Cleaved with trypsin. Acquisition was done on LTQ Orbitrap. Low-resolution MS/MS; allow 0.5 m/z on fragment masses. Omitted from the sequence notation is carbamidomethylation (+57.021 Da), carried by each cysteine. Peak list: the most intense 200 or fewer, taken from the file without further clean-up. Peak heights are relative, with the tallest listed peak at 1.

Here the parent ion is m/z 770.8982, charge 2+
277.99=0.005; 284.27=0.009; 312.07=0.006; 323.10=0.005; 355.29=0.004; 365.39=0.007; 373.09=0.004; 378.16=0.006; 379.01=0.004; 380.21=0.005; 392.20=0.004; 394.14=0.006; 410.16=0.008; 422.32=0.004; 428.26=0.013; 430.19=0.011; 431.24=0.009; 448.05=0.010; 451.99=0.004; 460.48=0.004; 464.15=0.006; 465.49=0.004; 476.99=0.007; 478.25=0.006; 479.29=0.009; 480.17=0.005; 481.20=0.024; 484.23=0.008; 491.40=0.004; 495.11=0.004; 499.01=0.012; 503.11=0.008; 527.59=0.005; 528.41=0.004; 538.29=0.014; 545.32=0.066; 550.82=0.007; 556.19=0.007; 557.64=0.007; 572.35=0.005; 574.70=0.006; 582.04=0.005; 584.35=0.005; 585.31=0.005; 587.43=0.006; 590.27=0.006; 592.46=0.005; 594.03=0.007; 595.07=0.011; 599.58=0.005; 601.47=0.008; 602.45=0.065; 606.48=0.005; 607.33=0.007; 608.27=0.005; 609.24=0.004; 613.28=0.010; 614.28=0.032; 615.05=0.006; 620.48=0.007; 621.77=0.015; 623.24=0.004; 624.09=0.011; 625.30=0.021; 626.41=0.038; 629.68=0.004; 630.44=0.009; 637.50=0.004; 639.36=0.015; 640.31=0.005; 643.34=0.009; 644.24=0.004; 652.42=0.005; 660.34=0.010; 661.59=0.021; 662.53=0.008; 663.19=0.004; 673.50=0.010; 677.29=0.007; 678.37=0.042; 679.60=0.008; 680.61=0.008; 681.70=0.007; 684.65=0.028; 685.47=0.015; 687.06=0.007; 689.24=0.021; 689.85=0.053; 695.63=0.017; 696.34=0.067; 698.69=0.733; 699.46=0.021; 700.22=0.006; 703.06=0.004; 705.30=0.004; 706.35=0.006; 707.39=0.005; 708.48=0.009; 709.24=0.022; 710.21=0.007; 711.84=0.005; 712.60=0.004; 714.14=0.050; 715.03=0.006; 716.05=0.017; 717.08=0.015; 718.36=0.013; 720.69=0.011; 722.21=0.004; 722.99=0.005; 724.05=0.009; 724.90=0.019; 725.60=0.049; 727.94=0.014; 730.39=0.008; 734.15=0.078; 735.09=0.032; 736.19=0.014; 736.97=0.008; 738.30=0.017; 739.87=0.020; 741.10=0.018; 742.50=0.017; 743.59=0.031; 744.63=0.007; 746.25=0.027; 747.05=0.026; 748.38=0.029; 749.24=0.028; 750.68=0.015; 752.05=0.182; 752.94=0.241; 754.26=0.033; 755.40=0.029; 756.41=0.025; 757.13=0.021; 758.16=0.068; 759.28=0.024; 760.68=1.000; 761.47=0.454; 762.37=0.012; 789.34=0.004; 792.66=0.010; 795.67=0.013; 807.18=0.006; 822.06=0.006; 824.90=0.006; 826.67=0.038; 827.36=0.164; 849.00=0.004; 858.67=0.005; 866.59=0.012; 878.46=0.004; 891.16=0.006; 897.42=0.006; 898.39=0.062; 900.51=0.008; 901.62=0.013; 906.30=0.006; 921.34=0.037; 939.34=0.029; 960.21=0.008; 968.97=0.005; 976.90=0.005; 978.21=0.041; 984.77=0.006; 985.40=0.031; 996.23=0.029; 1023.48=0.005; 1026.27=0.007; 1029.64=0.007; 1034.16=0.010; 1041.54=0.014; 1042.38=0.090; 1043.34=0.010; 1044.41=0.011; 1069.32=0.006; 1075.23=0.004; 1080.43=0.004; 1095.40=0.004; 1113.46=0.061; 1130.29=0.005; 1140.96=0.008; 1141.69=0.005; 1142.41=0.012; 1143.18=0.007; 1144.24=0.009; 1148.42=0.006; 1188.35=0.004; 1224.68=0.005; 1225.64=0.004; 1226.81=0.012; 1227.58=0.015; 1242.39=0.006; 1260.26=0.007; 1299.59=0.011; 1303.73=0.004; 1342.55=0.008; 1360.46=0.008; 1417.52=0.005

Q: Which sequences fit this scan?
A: GSPGEAGSAGPAGPPGLR[Label:13C(6)]
Match confidence: high, 99%

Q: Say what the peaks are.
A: 481.20 b6-H2O | 545.32 y5 | 602.45 y6 | 625.30 b8-H2O | 696.34 b9-H2O | 698.69 y16++ | 714.14 b9 | 715.03 b9 isotope | 752.05 y8-H2O | 827.36 y9 | 898.39 y10 | 921.34 b12-H2O | 939.34 b12 | 978.21 b13-H2O | 985.40 y11 | 996.23 b13 | 1042.38 y12 | 1043.34 y12 isotope | 1113.46 y13

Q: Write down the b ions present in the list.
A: b9, b12 and b13.